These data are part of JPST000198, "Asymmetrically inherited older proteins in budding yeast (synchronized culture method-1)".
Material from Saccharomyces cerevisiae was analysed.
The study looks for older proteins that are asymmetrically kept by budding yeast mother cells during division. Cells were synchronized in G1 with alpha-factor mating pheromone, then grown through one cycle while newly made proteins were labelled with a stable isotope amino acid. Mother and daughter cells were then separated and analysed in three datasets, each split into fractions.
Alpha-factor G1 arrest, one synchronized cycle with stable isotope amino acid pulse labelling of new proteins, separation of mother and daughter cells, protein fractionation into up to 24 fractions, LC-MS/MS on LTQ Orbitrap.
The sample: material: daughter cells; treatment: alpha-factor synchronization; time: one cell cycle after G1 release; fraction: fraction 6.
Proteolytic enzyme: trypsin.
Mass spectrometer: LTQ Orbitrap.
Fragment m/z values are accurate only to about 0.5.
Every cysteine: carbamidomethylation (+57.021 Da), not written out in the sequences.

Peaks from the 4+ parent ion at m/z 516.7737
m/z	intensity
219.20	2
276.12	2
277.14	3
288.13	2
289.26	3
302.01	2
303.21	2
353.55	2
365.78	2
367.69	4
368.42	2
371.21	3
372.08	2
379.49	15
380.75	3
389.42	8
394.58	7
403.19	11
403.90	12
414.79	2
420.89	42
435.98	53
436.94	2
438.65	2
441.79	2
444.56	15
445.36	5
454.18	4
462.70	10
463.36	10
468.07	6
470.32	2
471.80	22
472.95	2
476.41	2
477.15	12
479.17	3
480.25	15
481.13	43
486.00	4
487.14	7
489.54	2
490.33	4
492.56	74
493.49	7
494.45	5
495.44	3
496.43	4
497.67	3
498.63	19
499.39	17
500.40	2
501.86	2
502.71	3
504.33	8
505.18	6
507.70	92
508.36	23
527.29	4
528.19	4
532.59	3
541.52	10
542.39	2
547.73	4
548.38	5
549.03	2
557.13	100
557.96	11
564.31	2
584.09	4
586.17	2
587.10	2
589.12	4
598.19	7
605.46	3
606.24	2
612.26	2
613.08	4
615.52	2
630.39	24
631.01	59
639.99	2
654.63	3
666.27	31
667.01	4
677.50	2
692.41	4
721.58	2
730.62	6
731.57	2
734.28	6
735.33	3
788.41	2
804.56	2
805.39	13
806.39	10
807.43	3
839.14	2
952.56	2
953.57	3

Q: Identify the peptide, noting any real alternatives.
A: FKEISEAFEILNDPQKR, 99%

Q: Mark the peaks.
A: 276.12: b2 | 379.49: y6^2+ | 403.19: b7^2+ | 420.89: y10^3+ | 435.98: y7^2+ | 444.56: y11^3+ | 477.15: b8^2+ | 492.56: y8^2+ | 541.52: b9^2+ | 557.13: y9^2+ | 605.46: b5 | 630.39: y10^2+ | 666.27: y11^2+ | 734.28: b6 | 735.33: b6 isotope | 805.39: b7 | 952.56: b8

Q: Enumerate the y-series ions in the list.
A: y6, y7, y8, y9, y10 and y11.

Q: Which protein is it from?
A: Protein SIS1 (SIS1, P25294), residues 45 to 61.

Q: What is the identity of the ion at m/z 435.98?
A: mz=435.98; ion=y7^2+; description=the last 7 residues (LNDPQKR), charge 2+

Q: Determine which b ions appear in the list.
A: b2, b5, b6, b7, b8 and b9.